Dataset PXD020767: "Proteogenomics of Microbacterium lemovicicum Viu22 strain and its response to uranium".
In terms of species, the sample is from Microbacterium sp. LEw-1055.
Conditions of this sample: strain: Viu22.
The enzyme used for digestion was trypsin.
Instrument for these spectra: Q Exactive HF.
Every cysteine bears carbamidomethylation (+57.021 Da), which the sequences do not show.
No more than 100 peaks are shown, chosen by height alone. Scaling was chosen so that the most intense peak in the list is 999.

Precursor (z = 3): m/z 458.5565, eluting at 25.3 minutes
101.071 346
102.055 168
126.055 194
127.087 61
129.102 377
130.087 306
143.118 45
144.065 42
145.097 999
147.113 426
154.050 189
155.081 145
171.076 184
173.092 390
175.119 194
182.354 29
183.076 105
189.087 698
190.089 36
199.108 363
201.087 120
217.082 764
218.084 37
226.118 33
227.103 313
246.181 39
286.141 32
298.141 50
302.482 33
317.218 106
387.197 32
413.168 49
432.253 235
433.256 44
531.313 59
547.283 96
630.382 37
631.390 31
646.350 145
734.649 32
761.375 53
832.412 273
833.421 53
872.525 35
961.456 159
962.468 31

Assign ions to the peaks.
217.082 (b2) | 189.087 (a2) | 832.412 (y7) | 432.253 (y3) | 175.119 (y1) | 102.055 (E immonium) | 961.456 (y8) | 646.350 (y5) | 547.283 (y4) | 761.375 (y6) | 833.421 (y7 isotope) | 298.141 (b3-H2O) | 413.168 (int(PEAD)) | 433.256 (y3 isotope) | 218.084 (b2 isotope) | 190.089 (a2 isotope) | 286.141 (int(ADV)) | 962.468 (y8 isotope)

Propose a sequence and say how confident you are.
SEVPEADVDKER (0.99)

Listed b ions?
b2.

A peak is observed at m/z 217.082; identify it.
Identity of m/z 217.082: b2 - the first 2 residues (SE), charge 1+.

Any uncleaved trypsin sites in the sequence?
1 in total, after K10.